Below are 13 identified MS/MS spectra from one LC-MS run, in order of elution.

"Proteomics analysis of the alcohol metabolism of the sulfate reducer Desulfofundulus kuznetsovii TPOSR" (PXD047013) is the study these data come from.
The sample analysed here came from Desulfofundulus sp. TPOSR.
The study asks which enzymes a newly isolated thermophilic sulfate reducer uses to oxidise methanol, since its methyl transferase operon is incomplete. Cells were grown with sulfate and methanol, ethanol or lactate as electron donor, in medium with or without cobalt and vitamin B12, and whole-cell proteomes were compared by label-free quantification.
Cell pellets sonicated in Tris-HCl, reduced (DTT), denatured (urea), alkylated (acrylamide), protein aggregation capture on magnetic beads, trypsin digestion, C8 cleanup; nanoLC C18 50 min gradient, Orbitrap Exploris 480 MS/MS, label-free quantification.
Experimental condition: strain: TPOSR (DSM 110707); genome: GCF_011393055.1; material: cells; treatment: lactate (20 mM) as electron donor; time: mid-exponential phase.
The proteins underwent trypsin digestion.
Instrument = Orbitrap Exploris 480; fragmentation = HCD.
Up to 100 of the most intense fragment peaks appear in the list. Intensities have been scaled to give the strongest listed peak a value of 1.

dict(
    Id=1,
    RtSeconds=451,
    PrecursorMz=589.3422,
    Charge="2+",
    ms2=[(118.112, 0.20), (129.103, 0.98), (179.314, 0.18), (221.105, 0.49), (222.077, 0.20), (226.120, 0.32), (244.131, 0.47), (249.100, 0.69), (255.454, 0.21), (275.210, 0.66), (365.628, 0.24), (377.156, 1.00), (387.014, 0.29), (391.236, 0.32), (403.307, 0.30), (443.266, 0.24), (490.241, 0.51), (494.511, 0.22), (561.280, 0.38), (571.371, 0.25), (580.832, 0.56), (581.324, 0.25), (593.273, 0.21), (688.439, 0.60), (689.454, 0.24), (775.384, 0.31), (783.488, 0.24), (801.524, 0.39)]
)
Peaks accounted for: b3+ = 377.16, y1-H2O+ = 129.10, b2+ = 249.10, y2+ = 275.21, y6+ = 688.44, prec-NH3++ = 580.83, b4+ = 490.24, a2+ = 221.11, DK internal = 244.13, y7+ = 801.52, b5+ = 561.28, b7+ = 775.38, y3+ = 403.31
Assignment: [-17.0265]-QHQIAVDKKK, confident, 99%
Formula: C52H88N16O15 | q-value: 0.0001

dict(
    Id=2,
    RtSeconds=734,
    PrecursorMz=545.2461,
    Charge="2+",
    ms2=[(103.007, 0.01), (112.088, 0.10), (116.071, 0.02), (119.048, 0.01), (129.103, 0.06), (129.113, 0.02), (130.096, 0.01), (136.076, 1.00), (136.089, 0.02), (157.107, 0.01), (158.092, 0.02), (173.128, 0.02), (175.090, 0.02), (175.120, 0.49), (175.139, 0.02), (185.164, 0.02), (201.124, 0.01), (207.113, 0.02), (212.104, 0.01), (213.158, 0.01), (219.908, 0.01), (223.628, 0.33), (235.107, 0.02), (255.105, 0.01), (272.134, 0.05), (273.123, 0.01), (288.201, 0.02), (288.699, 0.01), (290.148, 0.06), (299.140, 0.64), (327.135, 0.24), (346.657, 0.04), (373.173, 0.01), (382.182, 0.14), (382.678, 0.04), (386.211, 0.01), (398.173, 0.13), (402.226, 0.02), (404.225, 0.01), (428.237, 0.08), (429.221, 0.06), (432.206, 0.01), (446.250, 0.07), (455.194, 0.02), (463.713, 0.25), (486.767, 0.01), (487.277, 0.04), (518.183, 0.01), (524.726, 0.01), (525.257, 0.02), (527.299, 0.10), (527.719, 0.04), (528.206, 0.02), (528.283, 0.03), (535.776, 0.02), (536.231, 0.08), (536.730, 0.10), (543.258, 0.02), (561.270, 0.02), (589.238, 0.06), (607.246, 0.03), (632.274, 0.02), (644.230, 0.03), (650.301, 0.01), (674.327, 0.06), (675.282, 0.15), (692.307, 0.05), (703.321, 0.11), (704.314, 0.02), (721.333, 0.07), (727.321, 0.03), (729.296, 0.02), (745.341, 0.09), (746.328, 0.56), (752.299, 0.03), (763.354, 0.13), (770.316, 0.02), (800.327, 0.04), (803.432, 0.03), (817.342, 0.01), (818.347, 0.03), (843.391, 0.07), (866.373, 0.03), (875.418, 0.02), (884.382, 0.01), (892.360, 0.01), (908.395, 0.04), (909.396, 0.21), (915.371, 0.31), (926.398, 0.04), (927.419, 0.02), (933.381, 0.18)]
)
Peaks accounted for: imm. Y = 136.08, a2+ = 299.14, y6-NH3+ = 746.33, y1+ = 175.12, b7+ = 915.37, y7++ = 463.71, b2+ = 327.14, y7-NH3+ = 909.40, y5-NH3+ = 675.28, y6++ = 382.18, y6+ = 763.35, b3+ = 398.17, imm. R-NH3 = 112.09, prec-NH3++ = 536.73, y6-H2O+ = 745.34, y3-H2O+ = 428.24, prec-H2O++ = 536.23, y3+ = 446.25, y2+ = 290.15, y3-NH3+ = 429.22, y5+ = 692.31, y2-H2O+ = 272.13, y5++ = 346.66, y7+ = 926.40, y7-H2O+ = 908.40, b6+ = 800.33, b5+ = 644.23, y7-NH3++ = 455.19, y4-H2O+ = 543.26, YA internal = 235.11, YA-CO internal = 207.11, y1-NH3+ = 158.09, y4+ = 561.27, imm. R = 129.11, y1-H2O+ = 157.11, y6-H2O++ = 373.17, y2-NH3+ = 273.12
Assignment: YYAMDRDR, confident, 99%
Formula: C46H68N14O15S | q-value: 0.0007

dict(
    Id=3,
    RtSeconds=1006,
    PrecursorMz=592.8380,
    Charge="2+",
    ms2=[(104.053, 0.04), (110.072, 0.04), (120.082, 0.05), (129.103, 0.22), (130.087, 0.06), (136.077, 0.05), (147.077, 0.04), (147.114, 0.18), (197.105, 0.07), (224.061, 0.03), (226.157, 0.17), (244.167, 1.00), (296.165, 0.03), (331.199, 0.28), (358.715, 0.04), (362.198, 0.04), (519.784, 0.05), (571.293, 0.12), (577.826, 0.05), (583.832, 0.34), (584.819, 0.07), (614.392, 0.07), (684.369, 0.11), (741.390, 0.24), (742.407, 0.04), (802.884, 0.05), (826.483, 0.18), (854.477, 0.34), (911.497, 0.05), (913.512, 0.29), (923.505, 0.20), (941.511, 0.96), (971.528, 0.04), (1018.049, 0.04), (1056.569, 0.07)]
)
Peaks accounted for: y2+ = 244.17, b9+ = 941.51, prec-H2O++ = 583.83, b8+ = 854.48, a9+ = 913.51, y3+ = 331.20, b7+ = 741.39, y1-H2O+ = 129.10, b9-H2O+ = 923.51, a8+ = 826.48, y1+ = 147.11, y2-H2O+ = 226.16, b5+ = 571.29, b6+ = 684.37, b2-NH3+ = 197.11, y6+ = 614.39, y1-NH3+ = 130.09, b10++ = 519.78, b7-H2O++ = 362.20
Assignment: GRVEELGLSPK, confident, 99%
Formula: C51H89N15O17 | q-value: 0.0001

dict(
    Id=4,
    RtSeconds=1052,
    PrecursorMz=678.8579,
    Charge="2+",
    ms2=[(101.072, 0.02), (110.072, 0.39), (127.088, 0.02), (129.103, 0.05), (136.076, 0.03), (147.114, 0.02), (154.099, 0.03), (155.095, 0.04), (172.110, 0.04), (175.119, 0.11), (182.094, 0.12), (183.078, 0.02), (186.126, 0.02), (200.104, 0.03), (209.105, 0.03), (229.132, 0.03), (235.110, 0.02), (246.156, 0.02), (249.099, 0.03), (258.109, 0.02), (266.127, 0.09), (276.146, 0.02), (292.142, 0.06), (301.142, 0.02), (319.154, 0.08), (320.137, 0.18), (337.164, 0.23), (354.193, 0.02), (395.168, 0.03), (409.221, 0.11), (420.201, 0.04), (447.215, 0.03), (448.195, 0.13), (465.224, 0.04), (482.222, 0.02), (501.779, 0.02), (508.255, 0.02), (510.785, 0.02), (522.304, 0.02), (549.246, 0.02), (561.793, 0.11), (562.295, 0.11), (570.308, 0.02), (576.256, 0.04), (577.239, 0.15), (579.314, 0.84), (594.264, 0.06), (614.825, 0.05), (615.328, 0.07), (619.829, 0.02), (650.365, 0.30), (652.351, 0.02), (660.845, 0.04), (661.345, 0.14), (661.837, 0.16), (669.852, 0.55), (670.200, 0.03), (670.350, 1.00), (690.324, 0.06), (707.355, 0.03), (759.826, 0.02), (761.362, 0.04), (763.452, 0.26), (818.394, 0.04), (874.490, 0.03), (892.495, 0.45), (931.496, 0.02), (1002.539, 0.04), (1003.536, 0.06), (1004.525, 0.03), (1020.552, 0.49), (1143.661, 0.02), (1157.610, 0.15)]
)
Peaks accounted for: prec-NH3++ = 670.35, prec-H2O++ = 669.85, y9+ = 1020.55, y8+ = 892.50, imm. H = 110.07, y6+ = 650.37, y7+ = 763.45, b3+ = 337.16, b3-NH3+ = 320.14, b5-NH3+ = 577.24, y10+ = 1157.61, b4-NH3+ = 448.20, b2-H2O+ = 182.09, y5-NH3+ = 562.30, y1+ = 175.12, y3+ = 409.22, HQ internal = 266.13, b3-H2O+ = 319.15, y11++ isotope = 615.33, y9-NH3+ = 1003.54, b5+ = 594.26, b6-NH3+ = 690.32, y11++ = 614.83, a2+ = 172.11, b4+ = 465.22, y9-H2O+ = 1002.54, b7-NH3+ = 761.36, b8-NH3+ = 818.39, b5-H2O+ = 576.26, HQE internal = 395.17, b2+ = 200.10, b4-H2O+ = 447.22, b6+ = 707.36, imm. Y = 136.08, y2-NH3+ = 229.13, y8-H2O+ = 874.49, AH internal = 209.11, y9-H2O++ = 501.78, y2+ = 246.16, QE internal = 258.11, y10-H2O++ = 570.31, HQEL internal = 508.26, y4+ = 522.30, b2-NH3+ = 183.08, a1+ = 101.07, YA internal = 235.11, y9++ = 510.79
Assignment: QAHQELAGIYAR, confident, 99%
Formula: C59H93N19O18 | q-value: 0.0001

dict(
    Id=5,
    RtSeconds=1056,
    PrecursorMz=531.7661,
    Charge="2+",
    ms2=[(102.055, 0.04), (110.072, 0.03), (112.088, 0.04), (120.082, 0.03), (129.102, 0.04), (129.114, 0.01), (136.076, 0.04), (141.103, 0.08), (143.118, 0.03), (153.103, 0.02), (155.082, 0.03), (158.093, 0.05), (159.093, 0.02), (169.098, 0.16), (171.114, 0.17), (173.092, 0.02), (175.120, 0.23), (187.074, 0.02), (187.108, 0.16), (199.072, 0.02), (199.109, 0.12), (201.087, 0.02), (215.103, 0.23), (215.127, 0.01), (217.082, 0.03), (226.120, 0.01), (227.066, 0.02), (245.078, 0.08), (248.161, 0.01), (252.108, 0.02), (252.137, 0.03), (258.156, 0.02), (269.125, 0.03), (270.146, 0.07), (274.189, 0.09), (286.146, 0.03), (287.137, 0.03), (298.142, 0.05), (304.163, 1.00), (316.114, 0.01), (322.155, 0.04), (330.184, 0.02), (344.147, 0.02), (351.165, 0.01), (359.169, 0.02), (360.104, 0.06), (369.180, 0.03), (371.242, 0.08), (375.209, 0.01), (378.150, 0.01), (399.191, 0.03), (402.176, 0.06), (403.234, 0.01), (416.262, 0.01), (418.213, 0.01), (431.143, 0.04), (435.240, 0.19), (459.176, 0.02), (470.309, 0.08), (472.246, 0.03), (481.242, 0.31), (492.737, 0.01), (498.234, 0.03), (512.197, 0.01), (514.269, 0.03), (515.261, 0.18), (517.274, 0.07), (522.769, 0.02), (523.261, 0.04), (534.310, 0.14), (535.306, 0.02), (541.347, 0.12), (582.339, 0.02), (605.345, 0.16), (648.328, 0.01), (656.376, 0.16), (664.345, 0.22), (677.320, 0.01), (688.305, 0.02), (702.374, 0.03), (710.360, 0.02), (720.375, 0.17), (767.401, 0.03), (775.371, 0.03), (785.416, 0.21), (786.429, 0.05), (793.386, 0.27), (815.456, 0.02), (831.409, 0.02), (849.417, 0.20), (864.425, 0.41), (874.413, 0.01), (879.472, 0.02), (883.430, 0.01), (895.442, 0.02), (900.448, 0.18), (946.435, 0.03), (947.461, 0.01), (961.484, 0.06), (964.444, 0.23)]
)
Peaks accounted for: y7+ = 864.43, y8++ = 481.24, y6+ = 793.39, y1+ = 175.12, y5+ = 664.35, a2+ = 171.11, b2+ = 199.11, y2+ = 274.19, y4+ = 517.27, b3+ = 270.15, y8+ = 961.48, y1-NH3+ = 158.09, PAE internal = 298.14, imm. E = 102.06, imm. R-NH3 = 112.09, b4+ = 399.19, b3-H2O+ = 252.14, y6-H2O+ = 775.37, imm. F = 120.08, y3+ = 403.23, imm. R = 129.11
Assignment: TPAEFNEVR, confident, 99%
Formula: C46H71N13O16 | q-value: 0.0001

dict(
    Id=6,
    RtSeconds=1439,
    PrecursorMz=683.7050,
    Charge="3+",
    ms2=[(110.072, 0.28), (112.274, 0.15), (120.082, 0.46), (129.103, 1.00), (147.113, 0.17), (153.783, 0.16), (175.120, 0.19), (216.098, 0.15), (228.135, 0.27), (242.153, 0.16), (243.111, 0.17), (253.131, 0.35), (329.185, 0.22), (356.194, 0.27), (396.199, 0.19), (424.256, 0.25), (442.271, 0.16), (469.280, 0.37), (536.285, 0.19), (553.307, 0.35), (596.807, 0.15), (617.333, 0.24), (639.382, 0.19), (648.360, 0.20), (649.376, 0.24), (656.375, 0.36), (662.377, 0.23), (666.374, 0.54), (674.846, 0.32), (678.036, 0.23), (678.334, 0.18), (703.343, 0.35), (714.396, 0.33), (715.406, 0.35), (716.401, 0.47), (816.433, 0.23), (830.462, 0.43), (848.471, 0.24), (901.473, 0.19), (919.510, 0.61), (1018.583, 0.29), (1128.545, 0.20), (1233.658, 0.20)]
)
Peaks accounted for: y1-H2O+ = 129.10, y8+ = 919.51, y15++ = 830.46, b6+ = 703.34, y9+ = 1018.58, y7+ = 848.47, y11++ = 617.33, b7+ = 816.43, KAE internal = 329.19, y11+ = 1233.66, b16++ = 901.47, y1+ = 147.11
Assignment: M[+15.9949]NKAELISQVAEKTELTK, fairly confident, 90%
Formula: C87H153N23O31S | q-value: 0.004

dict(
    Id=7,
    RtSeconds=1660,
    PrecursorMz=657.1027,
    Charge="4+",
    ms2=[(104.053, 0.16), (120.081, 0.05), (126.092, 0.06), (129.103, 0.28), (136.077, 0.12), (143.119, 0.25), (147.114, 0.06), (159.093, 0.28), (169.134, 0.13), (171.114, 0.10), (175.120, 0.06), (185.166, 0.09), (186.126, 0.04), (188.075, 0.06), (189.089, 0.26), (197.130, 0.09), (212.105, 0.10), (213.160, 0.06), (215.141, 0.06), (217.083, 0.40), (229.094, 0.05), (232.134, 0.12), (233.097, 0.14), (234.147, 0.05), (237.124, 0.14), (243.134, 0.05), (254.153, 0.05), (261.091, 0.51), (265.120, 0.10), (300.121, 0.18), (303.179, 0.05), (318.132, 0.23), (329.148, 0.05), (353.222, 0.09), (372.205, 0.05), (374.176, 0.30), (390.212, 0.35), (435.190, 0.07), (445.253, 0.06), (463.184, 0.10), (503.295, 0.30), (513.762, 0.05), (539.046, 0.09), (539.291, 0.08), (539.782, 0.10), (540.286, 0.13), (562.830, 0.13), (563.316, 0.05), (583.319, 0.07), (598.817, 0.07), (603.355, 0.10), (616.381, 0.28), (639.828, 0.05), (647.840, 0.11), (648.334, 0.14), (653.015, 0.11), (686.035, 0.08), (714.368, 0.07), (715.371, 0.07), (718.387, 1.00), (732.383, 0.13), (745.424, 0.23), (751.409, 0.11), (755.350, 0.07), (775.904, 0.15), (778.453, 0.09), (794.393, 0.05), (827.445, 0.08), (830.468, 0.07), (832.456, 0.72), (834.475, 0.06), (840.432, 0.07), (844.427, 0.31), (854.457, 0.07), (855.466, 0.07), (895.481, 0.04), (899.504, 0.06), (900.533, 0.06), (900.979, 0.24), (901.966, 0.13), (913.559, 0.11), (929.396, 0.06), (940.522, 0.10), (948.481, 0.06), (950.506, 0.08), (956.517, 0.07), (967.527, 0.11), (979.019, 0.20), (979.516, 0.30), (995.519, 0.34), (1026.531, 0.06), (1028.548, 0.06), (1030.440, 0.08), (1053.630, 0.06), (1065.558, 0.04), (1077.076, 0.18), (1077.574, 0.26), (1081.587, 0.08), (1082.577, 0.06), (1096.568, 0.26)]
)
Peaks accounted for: y20+++ = 718.39, b2+ = 261.09, y15++ = 844.43, b3+ = 374.18, y18++ isotope = 979.52, y20++ isotope = 1077.57, y16++ = 900.98, y18++ = 979.02, y20++ = 1077.08, imm. M = 104.05, y14++ = 775.90, a2+ = 233.10, y6-NH3+ = 648.33, y13++ = 732.38, imm. Y = 136.08, y18+++ = 653.02, y21+++ = 751.41, VPVG internal = 353.22, y17++ = 950.51, y19+++ = 686.04, b15-H2O++ = 830.47, y1+ = 175.12, y19++ = 1028.55, y9+ = 948.48, PVG internal = 254.15, y7+ = 794.39
Assignment: MELVPVGVIHSPYRVPGEAPHQGR, confident, 99%
Formula: C117H185N35O32S | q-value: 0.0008
Looks chimeric with: SETYSELLSAGR (2+, m/z 656.83): b2+ = 217.08, y3+ = 303.18, b3+ = 318.13, y4+ = 390.21, y5+ = 503.30, y6+ = 616.38, y7+ = 745.42, y8+ = 832.46, y9+ = 995.52, y10+ = 1096.57

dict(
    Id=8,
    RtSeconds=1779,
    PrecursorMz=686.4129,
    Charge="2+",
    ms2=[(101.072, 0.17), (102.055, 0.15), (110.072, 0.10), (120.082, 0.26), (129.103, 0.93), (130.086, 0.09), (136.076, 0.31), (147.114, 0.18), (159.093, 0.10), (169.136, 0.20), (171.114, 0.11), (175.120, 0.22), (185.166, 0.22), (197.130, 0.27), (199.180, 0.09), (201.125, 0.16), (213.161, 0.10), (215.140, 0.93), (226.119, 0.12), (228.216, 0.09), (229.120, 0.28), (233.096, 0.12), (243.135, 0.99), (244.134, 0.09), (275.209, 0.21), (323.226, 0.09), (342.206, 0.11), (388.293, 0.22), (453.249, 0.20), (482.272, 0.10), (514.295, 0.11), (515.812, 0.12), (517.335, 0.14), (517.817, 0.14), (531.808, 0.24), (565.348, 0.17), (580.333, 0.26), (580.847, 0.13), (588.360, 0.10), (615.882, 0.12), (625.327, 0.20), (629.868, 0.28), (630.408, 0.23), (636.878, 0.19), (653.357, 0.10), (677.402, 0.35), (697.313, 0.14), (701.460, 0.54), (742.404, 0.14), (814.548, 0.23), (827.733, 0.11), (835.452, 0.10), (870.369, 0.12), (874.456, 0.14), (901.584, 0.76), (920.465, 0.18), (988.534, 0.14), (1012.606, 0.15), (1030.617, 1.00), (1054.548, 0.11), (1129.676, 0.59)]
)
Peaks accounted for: y9+ = 1030.62, b2+ = 243.14, y1-H2O+ = 129.10, a2+ = 215.14, y8+ = 901.58, y10+ = 1129.68, y6+ = 701.46, prec-H2O++ = 677.40, VE internal = 229.12, y7+ = 814.55, LV-CO internal = 185.17, y3+ = 388.29, y2+ = 275.21, y1+ = 147.11, y10++ = 565.35, SL internal = 201.13, a1+ = 102.06, y9-H2O+ = 1012.61, b7+ = 742.40, y4+ = 517.34, y9++ = 515.81, b3+ = 342.21, LV internal = 213.16, b6-H2O+ = 653.36, y1-NH3+ = 130.09
Assignment: ELVESLALEIKK, confident, 98%
Formula: C62H110N14O20 | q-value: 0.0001

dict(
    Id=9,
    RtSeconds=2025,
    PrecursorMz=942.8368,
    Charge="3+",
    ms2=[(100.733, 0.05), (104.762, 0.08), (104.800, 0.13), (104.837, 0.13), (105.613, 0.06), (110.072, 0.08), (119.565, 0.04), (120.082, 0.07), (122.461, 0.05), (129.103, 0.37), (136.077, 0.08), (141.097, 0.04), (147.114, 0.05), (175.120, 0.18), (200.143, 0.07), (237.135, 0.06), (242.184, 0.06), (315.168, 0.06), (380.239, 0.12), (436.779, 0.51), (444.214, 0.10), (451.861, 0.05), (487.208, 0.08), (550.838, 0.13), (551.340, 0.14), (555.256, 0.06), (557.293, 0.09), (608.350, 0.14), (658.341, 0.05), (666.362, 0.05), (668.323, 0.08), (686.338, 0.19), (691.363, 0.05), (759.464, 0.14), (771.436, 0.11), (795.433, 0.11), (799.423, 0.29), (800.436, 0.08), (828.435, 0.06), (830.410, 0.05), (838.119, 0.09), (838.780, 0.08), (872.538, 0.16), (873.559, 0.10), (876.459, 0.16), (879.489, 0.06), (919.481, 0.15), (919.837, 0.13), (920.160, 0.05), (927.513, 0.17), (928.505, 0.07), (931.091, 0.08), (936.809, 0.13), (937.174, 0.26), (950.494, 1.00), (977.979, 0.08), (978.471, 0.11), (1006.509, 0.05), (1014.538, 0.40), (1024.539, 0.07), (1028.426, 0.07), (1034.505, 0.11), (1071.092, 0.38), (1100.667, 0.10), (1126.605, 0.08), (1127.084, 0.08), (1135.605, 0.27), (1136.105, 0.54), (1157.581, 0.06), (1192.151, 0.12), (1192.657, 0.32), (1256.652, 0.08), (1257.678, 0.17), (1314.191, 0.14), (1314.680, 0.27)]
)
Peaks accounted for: y16++ = 950.49, y19++ isotope = 1136.11, y7++ = 436.78, y17++ = 1014.54, y18++ = 1071.09, y20++ isotope = 1192.66, b7+ = 799.42, y19++ = 1135.61, prec-NH3+++ = 937.17, b6+ = 686.34, y1+ = 175.12, b8+ = 927.51, y7+ = 872.54, y22+++ = 876.46, y9++ isotope = 551.34, y6+ = 759.46, y10++ = 608.35, y22++ = 1314.19, y9++ = 550.84, y20++ = 1192.15, y6++ = 380.24, b18++ = 1034.51, b4+ = 444.21, y9+ = 1100.67, b5+ = 557.29, y21+++ = 838.12, DELE internal = 487.21, y19-H2O++ = 1126.61, y21++ = 1256.65, b6-H2O+ = 668.32, imm. H = 110.07, b17++ = 977.98, y19-NH3++ = 1127.08, imm. F = 120.08, b2+ = 200.14, b3+ = 315.17, y14++ = 828.44, a6+ = 658.34
Assignment: AKDELEIKPFTSHDDLDIPAFLRR, confident, 99%
Formula: C127H200N34O39 | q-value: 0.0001

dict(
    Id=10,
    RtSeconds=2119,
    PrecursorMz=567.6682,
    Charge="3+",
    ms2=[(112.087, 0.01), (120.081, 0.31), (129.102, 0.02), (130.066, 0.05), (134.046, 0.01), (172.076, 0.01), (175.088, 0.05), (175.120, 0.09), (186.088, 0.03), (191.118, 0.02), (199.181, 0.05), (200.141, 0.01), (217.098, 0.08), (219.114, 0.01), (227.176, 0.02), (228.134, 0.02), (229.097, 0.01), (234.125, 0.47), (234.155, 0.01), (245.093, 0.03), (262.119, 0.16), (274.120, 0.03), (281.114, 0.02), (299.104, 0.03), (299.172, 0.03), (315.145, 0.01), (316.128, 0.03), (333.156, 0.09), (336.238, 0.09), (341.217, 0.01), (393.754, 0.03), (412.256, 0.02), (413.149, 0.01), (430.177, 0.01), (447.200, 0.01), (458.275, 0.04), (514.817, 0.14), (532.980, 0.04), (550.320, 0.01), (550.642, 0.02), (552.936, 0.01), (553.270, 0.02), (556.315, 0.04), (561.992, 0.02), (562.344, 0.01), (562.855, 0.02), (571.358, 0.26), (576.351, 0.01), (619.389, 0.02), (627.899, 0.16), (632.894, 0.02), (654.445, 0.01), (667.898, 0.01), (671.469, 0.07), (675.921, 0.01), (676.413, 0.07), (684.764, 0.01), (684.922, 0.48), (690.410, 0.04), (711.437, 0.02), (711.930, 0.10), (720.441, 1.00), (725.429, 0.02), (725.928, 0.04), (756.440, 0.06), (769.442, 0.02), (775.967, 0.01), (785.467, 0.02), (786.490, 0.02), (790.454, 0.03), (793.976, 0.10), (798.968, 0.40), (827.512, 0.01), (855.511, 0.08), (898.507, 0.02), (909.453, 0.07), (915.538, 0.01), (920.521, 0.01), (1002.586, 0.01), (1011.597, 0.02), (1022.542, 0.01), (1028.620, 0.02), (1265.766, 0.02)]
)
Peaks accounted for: y12++ = 720.44, y11++ = 684.92, a2+ = 234.13, imm. F = 120.08, y9++ = 571.36, y10++ = 627.90, b2+ = 262.12, y8++ = 514.82, y12-NH3++ = 711.93, y13++ = 793.98, y5++ = 336.24, b3+ = 333.16, y1+ = 175.12, y11-NH3++ = 676.41, y5+ = 671.47, LL-CO internal = 199.18, y7++ = 458.28, ANL internal = 299.17, b2-NH3+ = 245.09, AN internal = 186.09, y6++ = 393.75, b3-NH3+ = 316.13, LL internal = 227.18, FA-CO internal = 191.12, y8-NH3+ = 1011.60, y8+ = 1028.62, y6+ = 786.49, y13-NH3++ = 785.47, y12-H2O++ = 711.44, ANLL internal = 412.26, prec-NH3+++ = 561.99, NL internal = 228.13, y7-NH3+ = 898.51, y10-NH3++ = 619.39, NLL internal = 341.22, imm. R-NH3 = 112.09, y7+ = 915.54, NL-CO internal = 200.14, b4+ = 447.20, y11-H2O++ = 675.92, FA internal = 219.11, b4-NH3+ = 430.18, b3-H2O+ = 315.15, y5-NH3+ = 654.45
Assignment: NFANLLLEDVKIRR, confident, 99%
Formula: C76H129N23O21 | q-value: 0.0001

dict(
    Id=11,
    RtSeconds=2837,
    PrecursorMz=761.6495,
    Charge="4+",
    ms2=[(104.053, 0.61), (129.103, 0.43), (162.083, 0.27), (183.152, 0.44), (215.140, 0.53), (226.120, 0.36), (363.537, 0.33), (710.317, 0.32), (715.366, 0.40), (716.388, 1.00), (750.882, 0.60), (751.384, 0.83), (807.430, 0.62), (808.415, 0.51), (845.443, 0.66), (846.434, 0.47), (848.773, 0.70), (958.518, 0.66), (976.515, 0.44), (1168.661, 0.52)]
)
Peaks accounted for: y7+ = 716.39, b13++ isotope = 751.38, y8+ = 845.44, y9+ = 958.52, b14++ = 807.43, imm. M = 104.05, b13++ = 750.88, b2+ = 215.14, y11+ = 1168.66, y1-H2O+ = 129.10, b12++ = 715.37, PQ internal = 226.12
Assignment: TLQREYGQEPQVAIMMPILEGLDGVQK, fairly confident, 90%
Formula: C133H219N35O42S2 | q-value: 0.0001

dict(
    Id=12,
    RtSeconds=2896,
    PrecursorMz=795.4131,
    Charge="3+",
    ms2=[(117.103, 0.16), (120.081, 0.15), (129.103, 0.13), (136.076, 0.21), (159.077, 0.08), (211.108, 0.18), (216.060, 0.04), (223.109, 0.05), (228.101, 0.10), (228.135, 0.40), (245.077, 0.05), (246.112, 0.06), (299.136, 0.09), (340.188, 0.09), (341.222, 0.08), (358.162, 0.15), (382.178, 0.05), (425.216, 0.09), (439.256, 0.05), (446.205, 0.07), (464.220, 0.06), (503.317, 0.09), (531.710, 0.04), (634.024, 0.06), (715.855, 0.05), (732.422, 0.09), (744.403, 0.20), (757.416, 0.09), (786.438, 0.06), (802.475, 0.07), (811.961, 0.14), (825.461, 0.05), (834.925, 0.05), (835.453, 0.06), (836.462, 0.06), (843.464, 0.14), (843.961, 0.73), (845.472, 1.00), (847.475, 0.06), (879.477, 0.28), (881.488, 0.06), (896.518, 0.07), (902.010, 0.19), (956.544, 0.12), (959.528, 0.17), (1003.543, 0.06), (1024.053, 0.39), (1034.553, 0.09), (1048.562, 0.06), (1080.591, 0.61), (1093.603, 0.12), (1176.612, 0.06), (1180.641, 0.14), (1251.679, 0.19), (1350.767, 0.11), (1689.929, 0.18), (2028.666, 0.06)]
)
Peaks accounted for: y16++ = 843.96, y17++ = 879.48, imm. Y = 136.08, imm. F = 120.08, y16-CH4SO++ = 811.96, y1-H2O+ = 129.10, b3-H2O+ = 228.10, y4+ = 503.32, y19++ = 1034.55, b4-H2O+ = 299.14, b2+ = 159.08, b5-H2O+ = 446.21, y7+ = 802.48, y15-H2O++ = 786.44, y16-NH3++ = 835.45, y9+ = 1048.56, b3+ = 246.11, b5+ = 464.22, y10+ = 1176.61, AFY internal = 382.18
Assignment: TGSAFYAPGASVVQM[+15.9949]VEAVLKDK, fairly confident, 90%
Formula: C106H170N26O34S | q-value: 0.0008

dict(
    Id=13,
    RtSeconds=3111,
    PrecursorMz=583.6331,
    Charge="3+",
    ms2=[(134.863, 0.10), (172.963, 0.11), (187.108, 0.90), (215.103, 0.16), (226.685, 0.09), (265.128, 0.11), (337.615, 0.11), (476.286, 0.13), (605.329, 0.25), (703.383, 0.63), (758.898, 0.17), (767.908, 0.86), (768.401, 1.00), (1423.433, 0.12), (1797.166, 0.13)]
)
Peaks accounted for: a2+ = 187.11, y13++ = 767.91, y12++ = 703.38, y5+ = 605.33, y13-H2O++ = 758.90, b2+ = 215.10, y4+ = 476.29
Assignment: DVESMVRDLVETSIR, fairly confident, 90%
Formula: C72H125N21O27S | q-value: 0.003